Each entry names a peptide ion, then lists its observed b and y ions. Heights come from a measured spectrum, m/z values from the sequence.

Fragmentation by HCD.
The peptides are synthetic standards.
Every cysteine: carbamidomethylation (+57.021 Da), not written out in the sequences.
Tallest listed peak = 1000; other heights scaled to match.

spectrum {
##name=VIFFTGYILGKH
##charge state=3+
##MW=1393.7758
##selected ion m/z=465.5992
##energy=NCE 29
#1 156.0768 [1000] "y1"
#2 213.1598 [870] "b2"
#3 227.6423 [50] "y4^2"
#4 284.1717 [120] "y2"
#5 341.1932 [540] "y3"
#6 360.2282 [50] "b3"
#7 365.7159 [60] "y6^2"
#8 394.2267 [120] "y7^2"
#9 444.7505 [590] "y8^2"
#10 454.2773 [570] "y4"
#11 518.2847 [560] "y9^2"
#12 567.3613 [340] "y5"
#13 591.8190 [900] "y10^2"
#14 648.3610 [100] "y11^2"
#15 665.3657 [20] "b6"
#16 730.4246 [130] "y6"
#17 787.4461 [450] "y7"
#18 828.4291 [10] "b7"
#19 888.4938 [830] "y8"
#20 1035.5621 [170] "y9"
#21 1182.6306 [20] "y10"
}

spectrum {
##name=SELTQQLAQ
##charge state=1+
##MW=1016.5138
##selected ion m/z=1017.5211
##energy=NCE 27
#1 147.0764 [246] "y1"
#2 217.0819 [228] "b2"
#3 218.1135 [228] "y2"
#4 330.1660 [316] "b3"
#5 431.2137 [351] "b4"
#6 459.2562 [404] "y4"
#7 559.2722 [316] "b5"
#8 687.3308 [895] "b6"
#9 800.4149 [1000] "b7"
#10 871.4520 [912] "b8"
}

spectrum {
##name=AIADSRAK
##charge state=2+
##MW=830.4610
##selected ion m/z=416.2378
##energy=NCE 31
#1 147.1128 [40] "y1"
#2 185.1284 [210] "b2"
#3 218.1499 [10] "y2"
#4 231.1452 [20] "y4^2"
#5 288.6586 [10] "y5^2"
#6 324.1772 [80] "y6^2"
#7 380.7192 [50] "y7^2"
#8 461.2831 [610] "y4"
#9 576.3100 [260] "y5"
#10 614.3256 [10] "b6"
#11 647.3471 [1000] "y6"
#12 760.4312 [20] "y7"
}

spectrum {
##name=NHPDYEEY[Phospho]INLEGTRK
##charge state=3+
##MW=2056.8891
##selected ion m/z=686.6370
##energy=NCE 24
#1 147.1128 [10] "y1"
#2 252.1091 [490] "b2"
#3 352.2085 [30] "y6^2"
#4 409.2299 [50] "y7^2"
#5 461.2831 [100] "y4"
#6 464.1888 [10] "b4"
#7 465.7720 [20] "y8^2"
#8 564.6871 [90] "b8^2"
#9 587.2868 [30] "y9^2"
#10 590.3256 [120] "y5"
#11 621.2292 [20] "b9^2"
#12 627.2521 [10] "b5"
#13 651.8081 [10] "y10^2"
#14 703.4097 [60] "y6"
#15 734.7927 [40] "b11^2"
#16 756.2947 [30] "b6"
#17 797.8611 [50] "y12^2"
#18 817.4526 [90] "y7"
#19 855.3746 [30] "y13^2"
#20 885.3373 [60] "b7"
#21 903.9009 [1000] "y14^2"
#22 930.5367 [20] "y8"
#23 956.3991 [20] "b15^2"
#24 1128.3669 [90] "b8"
#25 1241.4510 [30] "b9"
#26 1355.4940 [30] "b10"
}

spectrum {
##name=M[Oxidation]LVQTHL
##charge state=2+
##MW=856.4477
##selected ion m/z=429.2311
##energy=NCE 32
#1 132.1019 [160] "y1"
#2 261.1267 [290] "b2"
#3 269.1608 [1000] "y2"
#4 299.1714 [50] "y5^2"
#5 360.1952 [240] "b3"
#6 363.6838 [20] "b6^2"
#7 370.2085 [610] "y3"
#8 498.2671 [320] "y4"
#9 589.3014 [110] "b5"
#10 597.3355 [800] "y5"
#11 710.4196 [140] "y6"
}

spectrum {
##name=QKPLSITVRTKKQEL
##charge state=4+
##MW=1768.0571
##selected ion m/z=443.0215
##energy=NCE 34
#1 132.1019 [140] "y1"
#2 257.1608 [20] "b2"
#3 261.1445 [10] "y2"
#4 354.2136 [20] "b3"
#5 368.2242 [20] "y9^3"
#6 389.2031 [50] "y3"
#7 405.9188 [10] "y10^3"
#8 418.2627 [10] "b11^3"
#9 434.2686 [40] "b8^2"
#10 451.7745 [10] "y7^2"
#11 467.2976 [10] "b4"
#12 501.3087 [140] "y8^2"
#13 504.9751 [70] "y13^3"
#14 517.2980 [60] "y4"
#15 551.8326 [1000] "y9^2"
#16 554.3297 [40] "b5"
#17 608.3746 [190] "y10^2"
#18 626.8904 [20] "b11^2"
#19 651.8906 [290] "y11^2"
#20 708.4327 [100] "y12^2"
#21 746.4407 [30] "y6"
#22 756.9590 [60] "y13^2"
#23 902.5418 [30] "y7"
#24 1102.6578 [40] "y9"
#25 1302.7739 [20] "y11"
}

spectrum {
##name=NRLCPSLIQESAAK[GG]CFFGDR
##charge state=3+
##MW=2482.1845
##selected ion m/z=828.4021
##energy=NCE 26
#1 175.1190 [160] "y1"
#2 290.1459 [90] "y2"
#3 347.1674 [400] "y3"
#4 364.6790 [60] "b6^2"
#5 384.2354 [60] "b3"
#6 421.2211 [70] "b7^2"
#7 477.7631 [240] "b8^2"
#8 494.2358 [280] "y4"
#9 522.2400 [310] "y7^2"
#10 541.7924 [150] "b9^2"
#11 544.2661 [320] "b4"
#12 557.7585 [210] "y8^2"
#13 593.2771 [150] "y9^2"
#14 606.3137 [280] "b10^2"
#15 636.7932 [250] "y10^2"
#16 641.3188 [330] "b5"
#17 649.8297 [100] "b11^2"
#18 701.3145 [100] "y11^2"
#19 728.3508 [270] "b6"
#20 765.3437 [180] "y12^2"
#21 801.3348 [830] "y6"
#22 841.4349 [1000] "b7"
#23 841.9358 [110] "b14^2"
#24 954.5189 [910] "b8"
#25 1043.4728 [470] "y7"
#26 1082.5775 [220] "b9"
#27 1114.5099 [580] "y8"
#28 1185.5470 [330] "y9"
#29 1272.5790 [360] "y10"
#30 1298.6521 [130] "b11"
#31 1369.6892 [150] "b12"
#32 1401.6216 [270] "y11"
#33 1440.7263 [110] "b13"
#34 1529.6802 [180] "y12"
}

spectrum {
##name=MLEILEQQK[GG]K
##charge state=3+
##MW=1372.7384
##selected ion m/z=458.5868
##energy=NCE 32
#1 147.1128 [510] "y1"
#2 245.1318 [830] "b2"
#3 374.1744 [1000] "b3"
#4 389.2507 [760] "y2"
#5 444.2509 [170] "y6^2"
#6 487.2585 [510] "b4"
#7 517.3093 [370] "y3"
#8 600.3425 [160] "b5"
#9 645.3679 [600] "y4"
#10 729.3851 [120] "b6"
#11 774.4105 [880] "y5"
#12 887.4945 [930] "y6"
#13 1000.5786 [200] "y7"
#14 1129.6212 [80] "y8"
}

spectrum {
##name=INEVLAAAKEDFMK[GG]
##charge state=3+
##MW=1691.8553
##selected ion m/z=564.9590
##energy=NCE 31
#1 228.1343 [400] "b2"
#2 261.1557 [1000] "y1"
#3 357.1768 [320] "b3"
#4 392.1962 [240] "y2"
#5 456.2453 [170] "b4"
#6 520.2928 [60] "b10^2"
#7 527.2553 [120] "y8^2"
#8 539.2646 [140] "y3"
#9 562.7739 [150] "y9^2"
#10 569.3293 [30] "b5"
#11 619.3159 [180] "y10^2"
#12 654.2916 [30] "y4"
#13 668.8501 [110] "y11^2"
#14 733.3714 [320] "y12^2"
#15 790.3929 [150] "y13^2"
#16 911.4291 [150] "y6"
#17 982.4662 [190] "y7"
#18 1053.5033 [270] "y8"
#19 1124.5405 [290] "y9"
#20 1154.6052 [50] "b11"
#21 1237.6245 [170] "y10"
#22 1301.6736 [30] "b12"
}

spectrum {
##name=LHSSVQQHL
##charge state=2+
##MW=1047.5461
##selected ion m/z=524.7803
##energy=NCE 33
#1 251.1503 [1000] "b2"
#2 269.1608 [450] "y2"
#3 326.6743 [10] "b6^2"
#4 338.1823 [100] "b3"
#5 356.1928 [10] "y6^2"
#6 397.2194 [70] "y3"
#7 425.2143 [20] "b4"
#8 459.2330 [310] "b8^2"
#9 468.2383 [570] "y8^2"
#10 524.2827 [50] "b5"
#11 525.2780 [160] "y4"
#12 624.3464 [60] "y5"
#13 652.3413 [60] "b6"
#14 711.3784 [140] "y6"
#15 780.3999 [170] "b7"
#16 798.4105 [660] "y7"
#17 935.4694 [20] "y8"
}

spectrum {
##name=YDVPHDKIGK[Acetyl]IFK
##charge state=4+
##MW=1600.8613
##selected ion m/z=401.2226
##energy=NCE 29
#1 147.1128 [190] "y1"
#2 279.0975 [90] "b2"
#3 294.1812 [200] "y2"
#4 374.2418 [10] "y6^2"
#5 376.5573 [180] "y9^3"
#6 407.2653 [70] "y3"
#7 408.9082 [930] "y10^3"
#8 438.2893 [10] "y7^2"
#9 441.9310 [30] "y11^3"
#10 480.2733 [40] "y12^3"
#11 495.8028 [160] "y8^2"
#12 564.3322 [660] "y9^2"
#13 577.3708 [30] "y4"
#14 612.8586 [1000] "y10^2"
#15 634.3923 [290] "y5"
#16 747.4763 [130] "y6"
#17 875.5713 [100] "y7"
#18 990.5983 [230] "y8"
#19 1127.6571 [30] "y9"
}

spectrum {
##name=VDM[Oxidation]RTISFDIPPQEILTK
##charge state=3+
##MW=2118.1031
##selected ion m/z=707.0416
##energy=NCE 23
#1 147.1128 [10] "y1"
#2 248.1605 [10] "y2"
#3 414.7449 [10] "y7^2"
#4 463.2713 [1000] "y8^2"
#5 519.8134 [40] "y9^2"
#6 541.2527 [330] "b9^2"
#7 597.7948 [130] "b10^2"
#8 646.3212 [50] "b11^2"
#9 732.3709 [30] "b6"
#10 819.4029 [30] "b7"
#11 823.3981 [10] "b14^2"
#12 828.4825 [150] "y7"
#13 925.5353 [590] "y8"
#14 966.4713 [20] "b8"
#15 1038.6194 [20] "y9"
#16 1081.4983 [200] "b9"
#17 1153.6464 [20] "y10"
#18 1194.5823 [300] "b10"
}

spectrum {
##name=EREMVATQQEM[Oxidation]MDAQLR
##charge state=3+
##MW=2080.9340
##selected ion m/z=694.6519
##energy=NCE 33
#1 175.1190 [380] "y1"
#2 286.1510 [50] "b2"
#3 288.2030 [170] "y2"
#4 409.1973 [120] "b7^2"
#5 415.1936 [80] "b3"
#6 416.2616 [150] "y3"
#7 440.7044 [80] "y7^2"
#8 487.2987 [570] "y4"
#9 537.2559 [140] "b9^2"
#10 546.2341 [260] "b4"
#11 601.7772 [100] "b10^2"
#12 602.3256 [670] "y5"
#13 645.3025 [660] "b5"
#14 716.3396 [1000] "b6"
#15 733.3661 [700] "y6"
#16 817.3873 [500] "b7"
#17 880.4016 [390] "y7"
#18 945.4459 [810] "b8"
#19 1009.4442 [330] "y8"
#20 1073.5044 [370] "b9"
#21 1137.5027 [160] "y9"
#22 1202.5470 [120] "b10"
}

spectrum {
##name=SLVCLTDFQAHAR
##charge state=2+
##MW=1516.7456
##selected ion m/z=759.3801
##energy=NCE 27
#1 175.1190 [90] "y1"
#2 201.1234 [690] "b2"
#3 246.1561 [150] "y2"
#4 300.1918 [280] "b3"
#5 383.2150 [210] "y3"
#6 454.2521 [210] "y4"
#7 460.2224 [190] "b4"
#8 473.2305 [30] "y8^2"
#9 529.7725 [50] "y9^2"
#10 573.3065 [100] "b5"
#11 582.3107 [160] "y5"
#12 609.7878 [630] "y10^2"
#13 659.3221 [680] "y11^2"
#14 674.3542 [40] "b6"
#15 715.8641 [50] "y12^2"
#16 729.3791 [330] "y6"
#17 789.3811 [40] "b7"
#18 844.4060 [390] "y7"
#19 936.4495 [20] "b8"
#20 945.4537 [1000] "y8"
#21 1058.5377 [510] "y9"
#22 1064.5081 [20] "b9"
#23 1135.5452 [20] "b10"
#24 1218.5684 [660] "y10"
#25 1272.6041 [50] "b11"
#26 1317.6368 [140] "y11"
#27 1343.6412 [30] "b12"
}